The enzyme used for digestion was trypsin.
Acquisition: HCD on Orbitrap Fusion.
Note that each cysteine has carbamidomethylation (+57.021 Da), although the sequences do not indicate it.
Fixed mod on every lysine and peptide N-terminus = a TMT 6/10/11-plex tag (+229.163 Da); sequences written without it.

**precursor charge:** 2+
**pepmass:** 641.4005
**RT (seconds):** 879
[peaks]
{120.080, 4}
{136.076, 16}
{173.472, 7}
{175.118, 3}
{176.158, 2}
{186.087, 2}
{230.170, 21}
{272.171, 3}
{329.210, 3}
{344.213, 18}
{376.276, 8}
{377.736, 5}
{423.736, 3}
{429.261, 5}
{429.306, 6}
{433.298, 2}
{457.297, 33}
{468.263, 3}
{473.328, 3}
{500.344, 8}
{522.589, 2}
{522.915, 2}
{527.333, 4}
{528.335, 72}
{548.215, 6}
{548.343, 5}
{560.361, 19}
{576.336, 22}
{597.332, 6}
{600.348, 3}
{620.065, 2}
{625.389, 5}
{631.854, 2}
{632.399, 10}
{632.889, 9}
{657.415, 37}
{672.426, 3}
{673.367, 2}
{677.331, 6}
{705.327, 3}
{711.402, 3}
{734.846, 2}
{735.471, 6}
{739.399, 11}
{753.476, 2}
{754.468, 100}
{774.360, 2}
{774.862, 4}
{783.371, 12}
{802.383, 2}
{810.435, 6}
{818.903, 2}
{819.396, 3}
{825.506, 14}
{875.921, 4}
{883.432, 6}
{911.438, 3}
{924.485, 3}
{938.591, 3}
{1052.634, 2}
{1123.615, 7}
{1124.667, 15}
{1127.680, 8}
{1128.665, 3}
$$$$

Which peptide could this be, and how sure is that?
{"NLAPPPSK": "99%"}

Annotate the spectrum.
230.170 = intact tag, 329.210 = y4++, 344.213 = b1+, 376.276 = y1+, 377.736 = y5++, 429.306 = a2+, 457.297 = b2+, 500.344 = a3+, 528.335 = b3+, 560.361 = y3+, 625.389 = b4+, 632.399 = parent-H2O++, 632.889 = parent-NH3++, 657.415 = y4+, 754.468 = y5+, 825.506 = y6+, 938.591 = y7+

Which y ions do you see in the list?
y1, y3, y4, y5, y6 and y7.

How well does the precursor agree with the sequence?
The calculated m/z equals 641.4002; accordingly, the error equals +0.5 ppm.